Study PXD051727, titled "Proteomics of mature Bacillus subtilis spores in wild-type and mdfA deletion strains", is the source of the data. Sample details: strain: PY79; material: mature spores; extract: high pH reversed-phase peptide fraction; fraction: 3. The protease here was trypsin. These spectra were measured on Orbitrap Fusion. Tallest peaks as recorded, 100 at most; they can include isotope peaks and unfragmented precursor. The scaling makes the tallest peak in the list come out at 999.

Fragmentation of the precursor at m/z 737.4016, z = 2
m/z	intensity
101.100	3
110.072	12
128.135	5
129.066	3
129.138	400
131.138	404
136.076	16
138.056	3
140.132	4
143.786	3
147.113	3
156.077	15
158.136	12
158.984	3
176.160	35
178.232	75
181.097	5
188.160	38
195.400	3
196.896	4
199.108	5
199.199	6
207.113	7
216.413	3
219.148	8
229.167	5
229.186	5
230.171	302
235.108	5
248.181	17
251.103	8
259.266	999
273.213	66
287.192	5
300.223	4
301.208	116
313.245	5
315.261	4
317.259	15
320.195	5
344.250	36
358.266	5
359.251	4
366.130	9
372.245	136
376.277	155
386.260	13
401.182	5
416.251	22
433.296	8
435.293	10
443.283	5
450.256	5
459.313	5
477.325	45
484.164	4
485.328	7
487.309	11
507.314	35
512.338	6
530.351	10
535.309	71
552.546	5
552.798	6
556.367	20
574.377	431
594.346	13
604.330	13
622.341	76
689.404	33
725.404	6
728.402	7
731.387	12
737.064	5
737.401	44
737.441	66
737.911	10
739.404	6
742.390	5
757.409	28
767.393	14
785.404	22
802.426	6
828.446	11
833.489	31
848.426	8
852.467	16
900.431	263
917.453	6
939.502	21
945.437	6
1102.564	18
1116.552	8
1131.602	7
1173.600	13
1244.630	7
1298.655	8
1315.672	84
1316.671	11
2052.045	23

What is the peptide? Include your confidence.
[TMT6plex]-AAYSYDPTK[TMT6plex]
Estimated confidence: 0.99
Alternative assignments: -

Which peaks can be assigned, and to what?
{"376.277": "y1", "477.325": "y2", "574.377": "y3", "689.404": "y4", "852.467": "y5", "939.502": "y6", "1102.564": "y7", "1173.600": "y8", "301.208": "b1", "372.245": "b2", "535.309": "b3", "622.341": "b4", "785.404": "b5", "900.431": "b6", "358.266": "y1-H2O", "359.251": "y1-NH3", "459.313": "y2-H2O", "556.367": "y3-H2O", "604.330": "b4-H2O", "767.393": "b5-H2O", "273.213": "a1", "344.250": "a2", "507.314": "a3", "594.346": "a4", "757.409": "a5", "728.402": "precursor-H2O++", "737.401": "precursor++", "181.097": "int PT-H2O", "199.108": "int PT", "207.113": "int AY-CO", "235.108": "int AY", "251.103": "int YS", "366.130": "int SYD", "136.076": "imm. Y", "230.171": "intact tag", "128.135": "tag reporter", "129.138": "tag reporter", "131.138": "tag reporter"}

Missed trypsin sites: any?
Count: 0.

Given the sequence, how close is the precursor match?
That is an error of -2.1 ppm, since the calculated m/z is 737.4031.